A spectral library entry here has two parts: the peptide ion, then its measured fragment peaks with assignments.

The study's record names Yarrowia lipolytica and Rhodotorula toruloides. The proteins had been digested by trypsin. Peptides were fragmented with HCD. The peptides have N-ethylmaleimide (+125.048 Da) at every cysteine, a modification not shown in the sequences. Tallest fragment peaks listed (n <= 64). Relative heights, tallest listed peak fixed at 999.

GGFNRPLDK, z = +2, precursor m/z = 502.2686
110.070 182
120.080 431 F immonium
120.090 55
129.101 315 y1-H2O
130.085 310 y1-NH3
136.075 35
147.112 526 y1
178.314 40
178.328 41
181.108 47
204.133 55
209.056 49
209.102 236
226.117 44
244.128 59 y2-H2O
245.113 61 y2-NH3
248.113 97
251.149 86
262.139 332 y2
278.124 59
304.175 101
326.171 61 int. PLD
357.706 47
371.710 34
375.218 35 y3
417.151 82
429.217 63 b8²⁺
431.204 76
436.732 36 y7-NH3²⁺
445.248 317 y7²⁺
454.259 33 y4-H2O
457.220 34
472.275 218 y4
473.758 211 y8²⁺
474.244 128
484.234 40
484.749 102
492.744 53
493.260 229 precursor-H2O²⁺
493.755 239 precursor-NH3²⁺
514.321 33
532.261 284 b5
576.318 39
596.314 90
628.374 111 y5
629.313 40 b6
647.340 39
708.372 35
714.403 168 a7
724.406 65 y6-H2O
725.386 145
742.407 670 b7
743.379 68
758.375 99
759.396 39
785.437 48
790.362 43
794.399 91
840.411 54
857.424 999 b8
865.444 55
874.448 52
875.434 188
889.485 89 y7
Conf.: secure